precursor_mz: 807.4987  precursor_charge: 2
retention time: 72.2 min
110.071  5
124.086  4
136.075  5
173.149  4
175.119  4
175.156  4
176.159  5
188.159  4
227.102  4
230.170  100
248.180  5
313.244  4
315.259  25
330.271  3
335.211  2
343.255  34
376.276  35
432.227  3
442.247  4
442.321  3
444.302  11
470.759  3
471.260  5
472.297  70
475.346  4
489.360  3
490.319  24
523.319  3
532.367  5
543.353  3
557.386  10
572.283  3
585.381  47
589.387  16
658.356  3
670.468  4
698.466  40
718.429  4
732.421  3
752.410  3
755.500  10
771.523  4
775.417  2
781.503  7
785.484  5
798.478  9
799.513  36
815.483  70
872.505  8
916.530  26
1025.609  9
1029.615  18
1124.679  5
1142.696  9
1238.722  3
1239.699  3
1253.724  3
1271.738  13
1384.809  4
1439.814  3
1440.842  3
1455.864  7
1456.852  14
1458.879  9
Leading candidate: [TMT6plex]-IEILTPEVNK[TMT6plex] (prob. 99%)
Mods: a TMT 6/10/11-plex tag on the N-terminus and a TMT 6/10/11-plex tag on K10; Molecular formula: C68[13C]8H130N14[15N]2O21; Theoretical neutral mass: 1612.9806 Da; Matched intensity: 78%; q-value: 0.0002; Order not shown by the fragments: none
Annotation:
- 230.170: whole tag
- 472.297: b2
- 815.483: y5
- 585.381: b3
- 698.466: b4
- 799.513: b5
- 376.276: y1
- 343.255: b1
- 916.530: y6
- 315.259: a1
- 490.319: y2
- 1029.615: y7
- 589.387: y3
- 1271.738: y9
- 444.302: a2
- 557.386: a3
- 1142.696: y8
- 1025.609: b7
- 781.503: b5-H2O
- 1124.679: b8
- 670.468: a4
- 718.429: y4
- 227.102: int. PE
- 771.523: a5
- 1253.724: y9-H2O
- 1238.722: b9

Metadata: The study's record names Homo sapiens and Mus musculus. The sample: method: TMT isobaric labelling, high pH reversed-phase fractionation, nanoLC-MS/MS DDA; fraction: fraction 3. Digestion enzyme: trypsin. Fragmentation method: HCD.